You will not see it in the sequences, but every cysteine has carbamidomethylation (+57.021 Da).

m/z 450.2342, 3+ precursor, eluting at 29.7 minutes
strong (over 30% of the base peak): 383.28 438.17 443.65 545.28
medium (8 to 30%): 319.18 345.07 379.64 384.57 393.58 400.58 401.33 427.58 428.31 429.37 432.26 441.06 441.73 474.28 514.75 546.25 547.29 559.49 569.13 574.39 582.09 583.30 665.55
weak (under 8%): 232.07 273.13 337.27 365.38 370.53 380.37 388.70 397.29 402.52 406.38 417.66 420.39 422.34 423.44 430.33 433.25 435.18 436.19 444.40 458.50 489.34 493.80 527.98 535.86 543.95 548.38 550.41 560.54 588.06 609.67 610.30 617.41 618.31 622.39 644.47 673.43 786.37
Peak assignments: b8++ at 438.17, y5 at 545.28, b8-H2O++ at 429.37, y4 at 474.28, y3 at 345.07, b10++ at 559.49, y2 at 232.07, y11++ at 610.30, y7++ at 380.37
Peptide matches:
* EKQGM(+15.99)TLAELGR | confident
Mods: oxidation on M5
Elemental formula: C55H97N17O20S
Intensity explained: 29%
Measured neutral mass: 1347.681 Da

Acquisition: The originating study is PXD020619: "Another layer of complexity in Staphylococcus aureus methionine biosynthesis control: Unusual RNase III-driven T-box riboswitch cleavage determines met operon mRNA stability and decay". Sample organism: Staphylococcus aureus subsp. aureus str. Newman. Sample conditions: strain: Newman; material: cells; medium: chemically defined medium without methionine; treatment: methionine addition after methionine deprivation; dose: 10 mM methionine; time: 60 min after methionine addition; method: Orbitrap Elite, label-free. The proteins had been digested by trypsin. Note that fragmentation was by CID. Fragments were measured at unit resolution, so match them within 0.5 m/z.